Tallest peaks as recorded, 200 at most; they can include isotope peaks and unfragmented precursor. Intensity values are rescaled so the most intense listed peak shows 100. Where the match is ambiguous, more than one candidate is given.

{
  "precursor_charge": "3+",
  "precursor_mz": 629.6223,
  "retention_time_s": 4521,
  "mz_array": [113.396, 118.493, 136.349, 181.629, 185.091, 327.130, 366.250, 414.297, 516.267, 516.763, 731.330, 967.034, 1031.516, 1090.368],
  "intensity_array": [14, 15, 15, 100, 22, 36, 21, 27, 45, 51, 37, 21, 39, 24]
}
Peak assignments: y8 (1031.516), y8²⁺ (516.267), y11²⁺ (731.330), b3 (327.130), a2 (185.091)
Top candidate: DPNVWEDPEEFKPER (tentative, 60%)
Neutral mass: 1885.845 Da

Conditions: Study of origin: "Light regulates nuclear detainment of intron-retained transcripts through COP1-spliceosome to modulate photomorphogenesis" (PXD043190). This one is from Arabidopsis thaliana. Sample conditions: genotype: DCS2 overexpression (YFP tag); treatment: immunoprecipitation bait DCS2 (YFP tag). The proteins were cleaved with trypsin. Run on Orbitrap Fusion, fragmented with HCD.